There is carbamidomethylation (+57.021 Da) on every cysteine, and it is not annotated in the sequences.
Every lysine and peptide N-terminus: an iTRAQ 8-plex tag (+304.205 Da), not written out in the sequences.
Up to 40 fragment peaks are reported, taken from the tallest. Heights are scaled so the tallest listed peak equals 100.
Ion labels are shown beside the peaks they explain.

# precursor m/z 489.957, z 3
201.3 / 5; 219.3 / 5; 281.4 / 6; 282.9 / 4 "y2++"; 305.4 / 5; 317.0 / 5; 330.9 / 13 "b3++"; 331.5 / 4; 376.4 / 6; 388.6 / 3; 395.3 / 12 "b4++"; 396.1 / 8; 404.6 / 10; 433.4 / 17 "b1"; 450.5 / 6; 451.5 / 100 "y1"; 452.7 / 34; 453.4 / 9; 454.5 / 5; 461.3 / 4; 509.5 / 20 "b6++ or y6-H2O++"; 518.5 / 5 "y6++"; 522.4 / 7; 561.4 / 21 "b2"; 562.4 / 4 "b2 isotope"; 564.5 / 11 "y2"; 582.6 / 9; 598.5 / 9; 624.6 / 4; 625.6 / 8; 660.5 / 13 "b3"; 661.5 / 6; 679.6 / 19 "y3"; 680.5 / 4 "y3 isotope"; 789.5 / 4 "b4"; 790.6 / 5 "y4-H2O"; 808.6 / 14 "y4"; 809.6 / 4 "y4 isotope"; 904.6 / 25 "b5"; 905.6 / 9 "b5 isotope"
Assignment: QQVEDLK
Est. probability: 0.99
Other contenders: none found
PTMs: only the fixed ones
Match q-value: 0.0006
From protein: Upstream stimulatory factor 1 (Usf1, Q5HZX6)
Protein positions: 280-286

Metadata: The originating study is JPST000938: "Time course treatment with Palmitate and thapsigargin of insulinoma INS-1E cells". In terms of species, the sample is from Rattus rattus. Sample conditions: material: INS-1E insulinoma cells; strain: INS-1E. Cleavage enzyme: trypsin. How were the spectra acquired? On LTQ Orbitrap Velos, using CID. Fragment m/z values are accurate only to about 0.5.